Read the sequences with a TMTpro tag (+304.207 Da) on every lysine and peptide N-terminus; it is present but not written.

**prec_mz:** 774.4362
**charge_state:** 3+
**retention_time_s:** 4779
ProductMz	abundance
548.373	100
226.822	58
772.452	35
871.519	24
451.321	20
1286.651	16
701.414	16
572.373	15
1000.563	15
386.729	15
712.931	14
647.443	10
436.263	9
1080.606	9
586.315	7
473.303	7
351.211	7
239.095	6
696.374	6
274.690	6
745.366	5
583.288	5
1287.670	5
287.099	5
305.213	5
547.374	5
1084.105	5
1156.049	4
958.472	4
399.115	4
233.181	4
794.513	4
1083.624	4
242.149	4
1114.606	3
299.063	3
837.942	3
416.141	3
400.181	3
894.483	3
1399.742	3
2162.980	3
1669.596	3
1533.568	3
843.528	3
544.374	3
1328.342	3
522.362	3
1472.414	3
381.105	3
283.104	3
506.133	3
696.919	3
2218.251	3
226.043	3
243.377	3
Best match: PAVEAVENGDIQFVPK 99%
Mods: only the fixed ones
Chemical formula: C93[13C]14H171N21[15N]4O31
Precursor neutral mass: 2320.287 Da
What each peak is:
| m/z | ion |
|---|---|
| 451.32 | y1 +K |
| 548.37 | y2 +P |
| 274.69 | y2++ |
| 647.44 | y3 +V |
| 794.51 | y4 +F |
| 473.30 | b2 +PA |
| 572.37 | b3 +V |
| 701.41 | b4 +E |
| 772.45 | b5 +A |
| 871.52 | b6 +V |
| 1000.56 | b7 +E |
| 1114.61 | b8 +N |
| 1286.65 | b10 +GD |
| 1399.74 | b11 +I |
| 544.37 | a3 |
| 843.53 | a6 |
| 242.15 | int(IQ) |
| 287.10 | int(NGD) |
| 400.18 | int(VENG) |
| 416.14 | int(ENGD) |
| 305.21 | tag ion |

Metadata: Proteins were digested with trypsin. Spectrometer: Orbitrap Fusion Lumos.